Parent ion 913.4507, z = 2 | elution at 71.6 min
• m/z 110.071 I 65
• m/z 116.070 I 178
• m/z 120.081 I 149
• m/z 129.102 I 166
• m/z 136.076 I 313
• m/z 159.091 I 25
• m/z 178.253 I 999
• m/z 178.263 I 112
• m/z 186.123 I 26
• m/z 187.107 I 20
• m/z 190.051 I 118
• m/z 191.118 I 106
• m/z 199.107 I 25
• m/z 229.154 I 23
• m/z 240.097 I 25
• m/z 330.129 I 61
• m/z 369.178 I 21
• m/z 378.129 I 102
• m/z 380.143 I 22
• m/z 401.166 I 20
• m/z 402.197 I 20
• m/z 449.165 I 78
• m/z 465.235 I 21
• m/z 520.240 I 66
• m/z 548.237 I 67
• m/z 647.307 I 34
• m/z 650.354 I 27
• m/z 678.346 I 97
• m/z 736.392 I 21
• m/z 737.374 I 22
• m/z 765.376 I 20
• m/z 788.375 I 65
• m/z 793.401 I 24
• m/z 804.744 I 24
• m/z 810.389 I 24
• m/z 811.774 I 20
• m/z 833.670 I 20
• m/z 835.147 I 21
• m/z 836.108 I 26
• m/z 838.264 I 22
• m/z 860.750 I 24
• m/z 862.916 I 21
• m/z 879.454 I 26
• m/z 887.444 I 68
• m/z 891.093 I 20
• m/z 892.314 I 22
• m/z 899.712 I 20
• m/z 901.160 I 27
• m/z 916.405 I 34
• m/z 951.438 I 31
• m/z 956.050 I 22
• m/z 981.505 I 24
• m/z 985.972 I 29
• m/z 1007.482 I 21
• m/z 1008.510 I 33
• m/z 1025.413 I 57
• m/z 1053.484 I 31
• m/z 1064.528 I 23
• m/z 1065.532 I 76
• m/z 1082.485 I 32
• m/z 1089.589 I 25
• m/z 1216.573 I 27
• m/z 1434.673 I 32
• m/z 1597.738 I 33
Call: AFDDVVGETVGKTDYIP 0.99
Calculated monoisotopic mass: 1824.8782 Da
Precursor error: +4.8 ppm
Share of listed intensity explained: 34%
Bonds covered: 8 of 16
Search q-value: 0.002
Protein: Microtubule-associated protein 4 (MAP4, P27816)
Location: 33-49
Protein's organism: Homo sapiens
Ion assignments:
• m/z 110.071 I 65 <none>
• m/z 116.070 I 178 <y1>
• m/z 120.081 I 149 <F immonium>
• m/z 129.102 I 166 <none>
• m/z 136.076 I 313 <Y immonium>
• m/z 159.091 I 25 <none>
• m/z 178.253 I 999 <none>
• m/z 178.263 I 112 <none>
• m/z 186.123 I 26 <none>
• m/z 187.107 I 20 <none>
• m/z 190.051 I 118 <none>
• m/z 191.118 I 106 <a2>
• m/z 199.107 I 25 <none>
• m/z 229.154 I 23 <y2>
• m/z 240.097 I 25 <none>
• m/z 330.129 I 61 <internal DDV>
• m/z 369.178 I 21 <none>
• m/z 378.129 I 102 <internal FDD>
• m/z 380.143 I 22 <internal TDY>
• m/z 401.166 I 20 <none>
• m/z 402.197 I 20 <internal GKTD>
• m/z 449.165 I 78 <b4>
• m/z 465.235 I 21 <none>
• m/z 520.240 I 66 <a5>
• m/z 548.237 I 67 <b5>
• m/z 647.307 I 34 <b6>
• m/z 650.354 I 27 <none>
• m/z 678.346 I 97 <none>
• m/z 736.392 I 21 <y6>
• m/z 737.374 I 22 <none>
• m/z 765.376 I 20 <none>
• m/z 788.375 I 65 <none>
• m/z 793.401 I 24 <y7>
• m/z 804.744 I 24 <none>
• m/z 810.389 I 24 <none>
• m/z 811.774 I 20 <none>
• m/z 833.670 I 20 <none>
• m/z 835.147 I 21 <none>
• m/z 836.108 I 26 <none>
• m/z 838.264 I 22 <none>
• m/z 860.750 I 24 <none>
• m/z 862.916 I 21 <none>
• m/z 879.454 I 26 <none>
• m/z 887.444 I 68 <none>
• m/z 891.093 I 20 <none>
• m/z 892.314 I 22 <none>
• m/z 899.712 I 20 <none>
• m/z 901.160 I 27 <none>
• m/z 916.405 I 34 <b9-H2O>
• m/z 951.438 I 31 <none>
• m/z 956.050 I 22 <none>
• m/z 981.505 I 24 <none>
• m/z 985.972 I 29 <none>
• m/z 1007.482 I 21 <none>
• m/z 1008.510 I 33 <none>
• m/z 1025.413 I 57 <none>
• m/z 1053.484 I 31 <none>
• m/z 1064.528 I 23 <none>
• m/z 1065.532 I 76 <none>
• m/z 1082.485 I 32 <none>
• m/z 1089.589 I 25 <none>
• m/z 1216.573 I 27 <none>
• m/z 1434.673 I 32 <b14>
• m/z 1597.738 I 33 <b15>

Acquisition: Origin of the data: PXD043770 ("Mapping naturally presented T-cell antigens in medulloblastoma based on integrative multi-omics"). The sample derives from Homo sapiens. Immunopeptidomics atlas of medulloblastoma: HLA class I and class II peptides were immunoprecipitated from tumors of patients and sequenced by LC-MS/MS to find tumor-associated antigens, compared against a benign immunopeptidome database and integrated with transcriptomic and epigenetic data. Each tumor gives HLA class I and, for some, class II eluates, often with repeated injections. Sample details: material: brain tumor tissue; clinical group: medulloblastoma; extract: HLA class II immunoprecipitation (Tü39 and L243). The samples were not digested with a protease. The mass spectrometer used was Orbitrap Fusion Lumos, with HCD as the fragmentation method.